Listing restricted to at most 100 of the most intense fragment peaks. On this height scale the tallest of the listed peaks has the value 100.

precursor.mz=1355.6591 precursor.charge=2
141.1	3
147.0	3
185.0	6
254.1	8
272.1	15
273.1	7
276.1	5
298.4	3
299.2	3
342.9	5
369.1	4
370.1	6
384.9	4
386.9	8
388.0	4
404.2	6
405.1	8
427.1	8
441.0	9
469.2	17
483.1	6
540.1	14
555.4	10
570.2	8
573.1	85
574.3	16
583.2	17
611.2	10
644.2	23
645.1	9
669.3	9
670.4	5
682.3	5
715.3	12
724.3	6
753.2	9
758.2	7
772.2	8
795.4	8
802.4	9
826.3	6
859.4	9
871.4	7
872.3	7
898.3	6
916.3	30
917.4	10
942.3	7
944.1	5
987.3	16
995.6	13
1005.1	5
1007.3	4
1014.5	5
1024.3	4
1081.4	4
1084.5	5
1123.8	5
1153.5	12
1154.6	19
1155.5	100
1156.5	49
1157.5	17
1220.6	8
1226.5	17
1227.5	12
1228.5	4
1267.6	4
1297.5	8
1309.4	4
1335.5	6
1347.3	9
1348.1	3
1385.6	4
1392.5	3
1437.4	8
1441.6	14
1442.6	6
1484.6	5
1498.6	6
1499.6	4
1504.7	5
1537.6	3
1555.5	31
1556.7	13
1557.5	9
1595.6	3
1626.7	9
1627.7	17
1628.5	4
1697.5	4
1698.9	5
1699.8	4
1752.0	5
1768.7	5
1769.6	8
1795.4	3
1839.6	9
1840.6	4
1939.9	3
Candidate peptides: {"LASMPSGGAVAAAAGGGSAAPAAGGSAAPAEEK": "99%"}
PTMs: none; Formula: C112H184N34O42S; Calculated monoisotopic mass: 2709.3028 Da; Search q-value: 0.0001; Order not fixed by the main ion series: L1-A2, P5-A9, G17-S18, A20-A22, P29-A30
Matched peaks:
147.0 → y1
185.0 → b2
254.1 → b3-H2O
272.1 → b3
276.1 → y2
405.1 → y3
483.1 → b5-NH3
570.2 → b6-NH3
573.1 → y5
574.3 → y5 iso1
644.2 → y6 or b7
715.3 → y7
772.2 → b9
802.4 → y8
859.4 → y9
871.4 → b10
898.3 → y10-H2O
916.3 → y10
917.4 → y10 iso1
942.3 → b11
987.3 → y11
1084.5 → b13
1154.6 → y29++
1155.5 → y13 or b14
1226.5 → y14
1227.5 → y14 iso1
1297.5 → y15
1347.3 → precursor-NH3++
1385.6 → a18
1441.6 → y17
1442.6 → y17 iso1
1484.6 → b19
1498.6 → y18
1499.6 → y18 iso1
1555.5 → y19
1556.7 → y19 iso1
1626.7 → y20
1768.7 → y22
1839.6 → y23
1840.6 → y23 iso1

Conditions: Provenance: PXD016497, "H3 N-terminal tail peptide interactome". The specimen is from Xenopus laevis. The protease used was trypsin. The mass spectrometer used was Orbitrap Fusion, with HCD as the fragmentation method. Expect fragment mass errors of up to 0.5 m/z.